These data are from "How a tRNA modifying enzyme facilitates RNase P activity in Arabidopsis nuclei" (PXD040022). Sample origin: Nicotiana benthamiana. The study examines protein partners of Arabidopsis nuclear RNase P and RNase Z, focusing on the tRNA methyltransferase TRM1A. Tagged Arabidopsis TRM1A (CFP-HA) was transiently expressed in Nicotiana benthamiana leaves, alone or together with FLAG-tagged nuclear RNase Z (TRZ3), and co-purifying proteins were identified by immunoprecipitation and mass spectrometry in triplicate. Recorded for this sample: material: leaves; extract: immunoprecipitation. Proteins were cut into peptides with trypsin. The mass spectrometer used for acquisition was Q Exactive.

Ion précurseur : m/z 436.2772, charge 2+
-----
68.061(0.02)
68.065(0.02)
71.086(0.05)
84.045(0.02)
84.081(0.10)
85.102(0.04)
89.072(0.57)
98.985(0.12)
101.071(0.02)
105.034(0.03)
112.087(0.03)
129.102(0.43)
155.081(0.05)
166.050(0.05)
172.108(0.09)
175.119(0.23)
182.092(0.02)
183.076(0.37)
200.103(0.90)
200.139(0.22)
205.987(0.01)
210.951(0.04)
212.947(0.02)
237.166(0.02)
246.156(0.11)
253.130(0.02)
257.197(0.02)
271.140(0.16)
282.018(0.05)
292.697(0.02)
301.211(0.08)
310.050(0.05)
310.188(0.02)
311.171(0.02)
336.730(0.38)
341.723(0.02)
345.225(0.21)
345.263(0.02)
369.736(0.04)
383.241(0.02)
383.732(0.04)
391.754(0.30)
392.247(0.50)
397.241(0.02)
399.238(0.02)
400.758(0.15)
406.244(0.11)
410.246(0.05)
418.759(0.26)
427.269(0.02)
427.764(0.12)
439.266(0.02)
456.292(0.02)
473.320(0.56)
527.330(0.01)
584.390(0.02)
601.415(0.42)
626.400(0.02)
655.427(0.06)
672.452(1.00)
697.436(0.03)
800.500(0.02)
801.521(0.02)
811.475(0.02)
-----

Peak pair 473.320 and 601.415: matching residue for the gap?
The distance between the peaks is 128.095, which fits the residue mass of lysine (K), 128.095.

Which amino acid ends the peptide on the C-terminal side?
Arginine (R).

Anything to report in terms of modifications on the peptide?
Modifications to report: none.

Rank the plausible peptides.
AQAKKVAR
Estimated probability: 0.99
Other possibilities: none in contention

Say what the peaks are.
Imm-Q-NH3 84.045 | Imm-K-NH3 84.081 | Imm-Q 101.071 | Imm-R-NH3 112.087 | a2 172.108 | y1 175.119 | b2-H2O 182.092 | b2-NH3 183.076 | b2 200.103 | internal-AK 200.139 | y4^2 237.166 | y2 246.156 | b3-H2O 253.130 | internal-KK 257.197 | b3 271.140 | y5-NH3^2 292.697 | y5^2 301.211 | y6^2 336.730 | y3 345.225 | y7-NH3^2 392.247 | b4 399.238 | y7^2 400.758 | precursor-H2O^2 427.269 | precursor-NH3^2 427.764 | y4-NH3 456.292 | y4 473.320 | b5 527.330 | y5-NH3 584.390 | y5 601.415 | b6 626.400 | y6-NH3 655.427 | y6 672.452 | b7 697.436

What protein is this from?
tRNA (guanine(26)-N(2))-dimethyltransferase (LOC104214318, A0A1U7V205, Nicotiana sylvestris), residues 525 to 532; the same sequence is also encoded elsewhere (other genes: 5).

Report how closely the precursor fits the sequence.
The theoretical value, m/z 436.2772, yields a relative error of -0.1 ppm.

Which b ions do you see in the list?
b2, b3, b4, b5, b6 and b7.

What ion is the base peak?
The signal at m/z 672.452 is annotated y6: the last 6 residues (AKKVAR), charge 1+.